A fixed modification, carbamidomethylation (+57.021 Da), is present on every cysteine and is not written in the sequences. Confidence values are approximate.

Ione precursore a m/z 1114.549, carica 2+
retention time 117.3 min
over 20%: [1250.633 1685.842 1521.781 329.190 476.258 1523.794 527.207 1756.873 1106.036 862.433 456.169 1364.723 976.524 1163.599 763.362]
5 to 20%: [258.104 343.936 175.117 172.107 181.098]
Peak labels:
175.12: y_1
329.19: y_3
476.26: y_4
763.36: y_7
862.43: y_8
1163.60: y_11
1250.63: y_12
1521.78: y_15
456.17: b_5-NH3
527.21: b_6-NH3
172.11: a_2
1106.04: precursor-NH3^2
258.10: internal ADA
Top hit: QASADAYGTISTSIVSAEFPGR
P(correct): 0.90
Molecular formula: C96H150N26O35; Matched intensity: 70%; Backbone bonds with an ion: 8 of 21; Observed mass: 2227.083 Da; Order taken from the database: Q1-Y7, G8-I10, T12-I14, S16-E18, P20-G21

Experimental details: Cleaved with trypsin. Which instrument? Q Exactive.